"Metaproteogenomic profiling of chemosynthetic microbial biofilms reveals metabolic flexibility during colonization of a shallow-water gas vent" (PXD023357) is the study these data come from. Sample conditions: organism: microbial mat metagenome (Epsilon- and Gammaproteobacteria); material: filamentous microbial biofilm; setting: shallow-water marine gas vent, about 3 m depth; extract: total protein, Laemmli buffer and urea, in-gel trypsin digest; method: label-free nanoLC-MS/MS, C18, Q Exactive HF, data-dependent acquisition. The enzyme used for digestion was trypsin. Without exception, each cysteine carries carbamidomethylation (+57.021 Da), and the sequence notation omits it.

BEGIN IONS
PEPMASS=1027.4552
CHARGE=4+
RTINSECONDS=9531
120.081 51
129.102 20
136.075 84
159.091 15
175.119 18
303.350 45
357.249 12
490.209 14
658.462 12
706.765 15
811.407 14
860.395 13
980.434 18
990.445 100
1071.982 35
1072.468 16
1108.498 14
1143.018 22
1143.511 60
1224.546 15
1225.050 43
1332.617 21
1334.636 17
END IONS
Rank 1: GVDSSNPM(+15.99)FNVFANYYAAYPYYSHGMWFITQMYR (confidence 60%)
Peak annotations:
- 120.081: immonium F
- 129.102: a2
- 136.075: immonium Y
- 159.091: immonium W
- 175.119: y1
- 811.407: y6
- 860.395: y13++
- 990.445: y15++
- 1071.982: y16++
- 1143.018: y18++
- 1224.546: y19++
- 1225.050: y19++ isotope
- 1332.617: y10